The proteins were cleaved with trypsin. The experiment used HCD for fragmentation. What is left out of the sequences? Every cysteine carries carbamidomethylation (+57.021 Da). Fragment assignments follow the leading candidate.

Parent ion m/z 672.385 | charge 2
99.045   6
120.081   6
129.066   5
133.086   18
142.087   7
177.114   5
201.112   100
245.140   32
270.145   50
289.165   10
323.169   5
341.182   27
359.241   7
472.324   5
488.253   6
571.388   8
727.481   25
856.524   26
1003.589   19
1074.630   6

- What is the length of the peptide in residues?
  The peptide has 12 residues.

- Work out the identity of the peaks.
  {"359.241": "y3 +AIR", "472.324": "y4 +I", "571.388": "y5 +V", "727.481": "y7 +GV", "856.524": "y8 +E", "1003.589": "y9 +F", "1074.630": "y10 +A", "142.087": "b1 +[+27.9949]-L", "270.145": "b2 +Q", "341.182": "b3 +A", "488.253": "b4 +F", "323.169": "b3-H2O", "120.081": "F immonium"}

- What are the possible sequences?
  [+27.9949]-LQAFEGVVIAIR (strong, 90%)